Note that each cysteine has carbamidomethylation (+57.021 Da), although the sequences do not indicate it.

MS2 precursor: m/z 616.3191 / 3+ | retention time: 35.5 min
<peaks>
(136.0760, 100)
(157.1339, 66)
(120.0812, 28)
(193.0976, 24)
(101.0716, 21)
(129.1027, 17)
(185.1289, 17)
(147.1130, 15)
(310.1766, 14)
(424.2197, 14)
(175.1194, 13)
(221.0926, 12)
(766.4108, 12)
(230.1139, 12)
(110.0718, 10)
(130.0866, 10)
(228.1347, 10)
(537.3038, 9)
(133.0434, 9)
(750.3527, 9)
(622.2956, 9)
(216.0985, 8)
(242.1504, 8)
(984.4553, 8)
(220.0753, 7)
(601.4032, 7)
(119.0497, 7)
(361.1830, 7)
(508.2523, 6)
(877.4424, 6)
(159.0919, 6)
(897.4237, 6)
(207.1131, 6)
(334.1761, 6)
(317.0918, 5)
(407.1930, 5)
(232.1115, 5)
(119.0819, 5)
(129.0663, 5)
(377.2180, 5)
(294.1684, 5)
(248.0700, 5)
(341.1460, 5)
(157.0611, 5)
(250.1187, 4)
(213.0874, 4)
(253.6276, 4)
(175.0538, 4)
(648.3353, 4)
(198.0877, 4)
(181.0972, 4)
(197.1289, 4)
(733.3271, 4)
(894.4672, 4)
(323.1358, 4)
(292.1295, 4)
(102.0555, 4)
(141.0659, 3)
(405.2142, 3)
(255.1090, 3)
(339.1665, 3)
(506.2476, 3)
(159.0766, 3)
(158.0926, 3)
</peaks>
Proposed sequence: AIGYLNTGYQTQLNYK
Match confidence: high, 99%
Other contenders: none in contention
Modified residues: none
Elemental formula: C84H127N21O26
Calculated mass: 1845.9261 Da
Error: +5.1 ppm
Intensity explained: 65%
Bonds covered: 9 of 15
Fragment annotation: 147.1130: y1, 310.1766: y2, 424.2197: y3, 537.3038: y4, 766.4108: y6, 894.4672: y7, 185.1289: b2, 242.1504: b3, 405.2142: b4, 129.1027: y1-18, 130.0866: y1-17, 407.1930: y3-17, 648.3353: y5-17, 877.4424: y7-17, 157.1339: a2, 377.2180: a4, 141.0659: internal TG-18, 159.0766: internal TG, 193.0976: internal GY-28, 198.0877: internal NT-18, 216.0985: internal NT, 221.0926: internal GY, 228.1347: internal LN, 230.1139: internal QT, 292.1295: internal YQ, 334.1761: internal IGY, 101.0716: imm. Q, 136.0760: imm. Y

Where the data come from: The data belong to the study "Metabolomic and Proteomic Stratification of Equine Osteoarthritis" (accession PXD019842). The biological material was derived from Equus caballus. Sample details: material: synovial fluid; extract: native (no depletion). Proteins were proteolysed with trypsin. Source instrument: Q Exactive.